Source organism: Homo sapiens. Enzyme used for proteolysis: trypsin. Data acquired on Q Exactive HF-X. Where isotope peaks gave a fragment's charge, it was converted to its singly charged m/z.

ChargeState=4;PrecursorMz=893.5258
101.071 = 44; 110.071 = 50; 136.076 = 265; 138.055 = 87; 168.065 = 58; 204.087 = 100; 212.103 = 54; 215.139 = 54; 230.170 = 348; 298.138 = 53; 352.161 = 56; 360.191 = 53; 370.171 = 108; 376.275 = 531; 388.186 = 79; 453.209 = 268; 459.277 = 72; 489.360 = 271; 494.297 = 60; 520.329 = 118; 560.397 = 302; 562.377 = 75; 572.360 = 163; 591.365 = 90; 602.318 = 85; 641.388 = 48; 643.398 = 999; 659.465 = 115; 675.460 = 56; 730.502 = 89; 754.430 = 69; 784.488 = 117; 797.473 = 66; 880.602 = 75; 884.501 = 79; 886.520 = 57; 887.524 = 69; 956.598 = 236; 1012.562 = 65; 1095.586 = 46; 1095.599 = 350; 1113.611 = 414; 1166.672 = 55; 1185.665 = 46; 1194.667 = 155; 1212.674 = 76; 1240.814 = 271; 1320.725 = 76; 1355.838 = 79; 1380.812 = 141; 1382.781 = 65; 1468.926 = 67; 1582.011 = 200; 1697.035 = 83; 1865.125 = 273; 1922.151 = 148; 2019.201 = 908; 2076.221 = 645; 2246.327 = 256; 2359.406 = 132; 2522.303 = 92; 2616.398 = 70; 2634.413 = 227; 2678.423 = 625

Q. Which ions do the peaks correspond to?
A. 101.071 immonium Q; 110.071 immonium H; 212.103 int. GPG; 230.170 whole tag; 370.171 int. PGSQ; 376.275 y1; 459.277 b2; 489.360 y2; 572.360 b3; 641.388 y14+++; 643.398 b4; 784.488 y5; 797.473 b6; 884.501 b7; 1012.562 b8; 1095.599 b9-H2O; 1113.611 b9; 1194.667 b10-H2O; 1212.674 b10; 1240.814 y7; 1355.838 y8; 1382.781 b12; 1468.926 y9; 1582.011 y10; 1697.035 y11; 1865.125 y13; 1922.151 y14; 2019.201 y15; 2076.221 y16; 2246.327 y18; 2359.406 y19

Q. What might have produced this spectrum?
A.
1. (tmt)-TQIAPGSQTVLGIGPGPADLIDK(tmt)VTGHLK(tmt) 99%

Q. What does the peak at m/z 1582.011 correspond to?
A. At m/z 1582.011 the ion is y10, which denotes the last 10 residues (LIDKVTGHLK), charge 1+.

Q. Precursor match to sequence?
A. Theoretical m/z = 893.5261, thus error = -0.4 ppm.